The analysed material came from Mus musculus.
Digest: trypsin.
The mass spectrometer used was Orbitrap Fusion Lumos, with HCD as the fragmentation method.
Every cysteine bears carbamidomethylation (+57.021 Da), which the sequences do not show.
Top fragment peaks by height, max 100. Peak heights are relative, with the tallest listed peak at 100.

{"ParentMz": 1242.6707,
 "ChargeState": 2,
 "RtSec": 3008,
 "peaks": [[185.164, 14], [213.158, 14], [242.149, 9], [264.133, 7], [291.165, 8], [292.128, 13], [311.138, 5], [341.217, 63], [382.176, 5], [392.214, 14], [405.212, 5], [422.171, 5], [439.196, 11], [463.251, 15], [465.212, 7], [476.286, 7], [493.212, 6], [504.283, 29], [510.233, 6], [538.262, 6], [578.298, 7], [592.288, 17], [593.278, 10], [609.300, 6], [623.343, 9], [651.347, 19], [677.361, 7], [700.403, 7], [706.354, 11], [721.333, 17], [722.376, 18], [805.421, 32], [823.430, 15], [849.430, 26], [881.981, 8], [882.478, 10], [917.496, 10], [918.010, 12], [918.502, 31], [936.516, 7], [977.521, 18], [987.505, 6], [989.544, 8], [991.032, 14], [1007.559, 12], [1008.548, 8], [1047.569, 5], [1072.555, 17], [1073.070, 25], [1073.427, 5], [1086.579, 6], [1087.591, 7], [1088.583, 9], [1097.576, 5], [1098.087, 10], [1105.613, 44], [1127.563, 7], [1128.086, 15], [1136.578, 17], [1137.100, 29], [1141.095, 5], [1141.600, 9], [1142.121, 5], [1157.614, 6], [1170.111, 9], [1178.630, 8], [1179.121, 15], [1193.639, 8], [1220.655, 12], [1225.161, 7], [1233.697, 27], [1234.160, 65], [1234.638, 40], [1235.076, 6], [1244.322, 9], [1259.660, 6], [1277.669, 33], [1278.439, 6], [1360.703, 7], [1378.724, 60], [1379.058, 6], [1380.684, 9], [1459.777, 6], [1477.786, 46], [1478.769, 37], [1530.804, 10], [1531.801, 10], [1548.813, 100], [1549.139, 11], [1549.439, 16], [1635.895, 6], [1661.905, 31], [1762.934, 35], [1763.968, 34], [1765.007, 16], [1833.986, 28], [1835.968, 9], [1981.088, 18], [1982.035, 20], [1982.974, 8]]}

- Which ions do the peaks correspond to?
  291.17: y3, 392.21: y4, 463.25: y5, 592.29: y6, 721.33: y7, 849.43: y8, 977.52: y9, 1105.61: y10, 1220.66: y11, 1277.67: y12, 1378.72: y13, 1477.79: y14, 1548.81: y15, 1661.91: y16, 1762.93: y17, 881.98: y17^2, 1833.99: y18, 917.50: y18^2, 1981.09: y19, 991.03: y19^2, 1072.56: y20^2, 1136.58: y21^2, 213.16: b2, 341.22: b3, 504.28: b4, 651.35: b5, 722.38: b6, 823.43: b7, 936.52: b8, 1007.56: b9, 1635.90: b15, 1097.58: b20^2, 1141.10: b21^2, 1087.59: y10-18, 1088.58: y10-17, 1259.66: y12-18, 1360.70: y13-18, 1459.78: y14-18, 1530.80: y15-18, 1531.80: y15-17, 1128.09: y21-17^2, 805.42: b7-18, 918.50: b8-18, 989.54: b9-18, 185.16: a2, 476.29: a4, 1234.16: precursor-17^2, 242.15: internal-IQ, 264.13: internal-QY-28, 292.13: internal-QY, 311.14: internal-YF, 382.18: internal-YFA, 405.21: internal-IQY, 439.20: internal-QYF, 510.23: internal-QYFA, 882.48: y17^2 iso1, 1098.09: b20^2 iso1, 1141.60: b21^2 iso1

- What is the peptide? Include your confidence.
  VIQYFATIAVTGDKKKEEATSGK
Confidence: 99%
Competing matches: none in contention